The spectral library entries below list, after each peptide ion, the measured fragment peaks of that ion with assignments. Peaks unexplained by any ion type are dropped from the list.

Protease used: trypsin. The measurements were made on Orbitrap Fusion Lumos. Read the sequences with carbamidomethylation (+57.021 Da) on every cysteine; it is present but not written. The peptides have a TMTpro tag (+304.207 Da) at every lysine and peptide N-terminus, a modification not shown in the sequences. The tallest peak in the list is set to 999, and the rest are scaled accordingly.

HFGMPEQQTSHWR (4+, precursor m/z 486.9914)
120.081 432 Imm-F
221.640 160 b1²⁺
227.103 164 internal PE
295.173 127 b2²⁺
305.214 211 tag ion
323.685 999 b3²⁺
355.161 158 internal PEQ
361.197 285 y2
389.205 320 b4²⁺
414.277 161 a1
442.273 716 b1
498.258 199 y3
502.252 184 b6²⁺
585.284 304 y4
646.364 252 b3
686.335 294 y5
777.402 266 b4
797.368 116 y6-NH3
814.393 222 y6
925.429 108 y7-NH3
942.453 127 y7
How sure: confident

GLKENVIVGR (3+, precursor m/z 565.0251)
175.119 254 y1
232.141 185 y2
314.182 157 y3-NH3
331.209 110 y3
362.236 152 b1
444.293 293 y4
454.313 299 b3²⁺
475.322 105 b2
518.837 253 b4²⁺
543.360 117 y5
575.858 796 b5²⁺
625.391 999 b6²⁺
657.404 335 y6
681.933 580 b7²⁺
How sure: confident

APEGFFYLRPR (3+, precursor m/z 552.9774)
120.080 608 Imm-F
136.075 656 Imm-Y
272.171 309 y2
376.251 805 b1
524.329 263 y4-NH3
528.292 500 y8²⁺
632.827 206 y10-NH3²⁺
641.339 999 y10²⁺
659.368 532 b4
687.392 515 y5-NH3
704.412 172 y5
806.435 304 b5
834.458 434 y6-NH3
851.485 190 y6
1038.551 215 y8-NH3
1264.646 455 y10-NH3
1281.670 355 y10
How sure: confident

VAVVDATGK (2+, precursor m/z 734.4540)
305.214 367 tag ion
376.288 330 a1
404.283 999 b1
451.319 179 y1
475.319 707 b2
508.341 421 y2
546.393 121 a3
574.388 782 b3
609.389 328 y3
673.457 418 b4
680.426 770 y4
788.483 764 b5
795.452 519 y5
859.521 257 b6
894.521 521 y6
960.569 211 b7
993.588 212 y7
1017.593 89 b8
1064.627 566 y8
How sure: confident

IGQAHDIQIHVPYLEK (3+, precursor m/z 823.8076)
110.071 137 Imm-H
305.214 69 tag ion
451.320 291 y1
463.754 464 b6²⁺
520.296 338 b7²⁺
580.363 154 y2
584.325 999 b8²⁺
640.866 469 b9²⁺
674.415 103 b4
693.444 145 y3
709.396 355 b10²⁺
856.512 86 y4
926.502 114 b6
953.562 960 y5
1039.580 92 b7
1052.631 106 y6
1167.643 160 b8
1280.722 113 b9
How sure: confident

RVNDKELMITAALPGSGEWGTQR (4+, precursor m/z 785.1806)
395.230 38 b4²⁺
428.177 38 internal PGSGE
450.938 44 b6³⁺
461.246 83 y4
528.748 64 y10-H2O²⁺
532.312 88 b8³⁺
537.751 382 y10²⁺
570.006 130 b9³⁺
603.690 297 b10³⁺
627.369 560 b11³⁺
647.325 157 y5
651.048 677 b12³⁺
732.447 67 b7²⁺
789.453 83 b4
797.965 180 b8²⁺
833.388 76 y7
854.507 145 b9²⁺
896.021 105 b10-H2O²⁺
905.031 194 b10²⁺
931.544 113 b11-H2O²⁺
940.551 269 b11²⁺
976.068 424 b12²⁺
977.442 254 y9
1056.481 37 y10-H2O
1057.471 61 y10-NH3
1074.495 999 y10
1187.582 48 y11
How sure: confident